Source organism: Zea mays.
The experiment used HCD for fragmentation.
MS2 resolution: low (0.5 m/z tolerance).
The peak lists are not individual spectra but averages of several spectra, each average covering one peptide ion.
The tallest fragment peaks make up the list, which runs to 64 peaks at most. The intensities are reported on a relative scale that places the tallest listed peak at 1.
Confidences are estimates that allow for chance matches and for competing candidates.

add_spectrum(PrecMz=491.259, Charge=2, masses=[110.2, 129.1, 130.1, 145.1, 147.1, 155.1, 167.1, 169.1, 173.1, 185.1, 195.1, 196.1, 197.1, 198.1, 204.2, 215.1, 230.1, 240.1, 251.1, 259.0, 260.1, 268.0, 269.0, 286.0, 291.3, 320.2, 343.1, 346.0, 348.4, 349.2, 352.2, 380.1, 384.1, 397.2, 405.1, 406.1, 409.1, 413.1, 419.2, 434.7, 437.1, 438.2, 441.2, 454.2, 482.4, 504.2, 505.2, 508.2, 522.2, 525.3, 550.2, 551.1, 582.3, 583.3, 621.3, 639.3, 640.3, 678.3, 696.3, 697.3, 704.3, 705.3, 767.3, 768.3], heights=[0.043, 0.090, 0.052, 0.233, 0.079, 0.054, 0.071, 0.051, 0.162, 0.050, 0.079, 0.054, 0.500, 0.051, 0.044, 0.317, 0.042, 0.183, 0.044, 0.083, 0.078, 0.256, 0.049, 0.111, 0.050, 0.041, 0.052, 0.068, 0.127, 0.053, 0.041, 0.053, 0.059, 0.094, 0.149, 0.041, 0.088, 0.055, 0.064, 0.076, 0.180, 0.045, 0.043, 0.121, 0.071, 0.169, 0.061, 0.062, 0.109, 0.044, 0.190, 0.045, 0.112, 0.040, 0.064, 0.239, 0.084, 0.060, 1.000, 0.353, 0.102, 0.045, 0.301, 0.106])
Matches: {"(+42.01)-ATAGGGAGHLK": 0.99}
Matched intensity: 60% | Order not shown by the fragments: none
Fragment ions:
- 147.1: y1
- 260.1: y2
- 397.2: y3
- 454.2: y4
- 525.3: y5
- 582.3: y6
- 639.3: y7
- 696.3: y8
- 767.3: y9
- 434.7: y10++
- 215.1: b2
- 286.0: b3
- 343.1: b4
- 129.1: y1-H2O
- 437.1: y4-NH3
- 621.3: y7-H2O
- 678.3: y8-H2O
- 197.1: b2-H2O
- 268.0: b3-H2O
- 704.3: b9-H2O
- 438.2: y4-NH3 isotope
- 583.3: y6 isotope
- 640.3: y7 isotope
- 697.3: y8 isotope
- 705.3: b9-H2O isotope
- 768.3: y9 isotope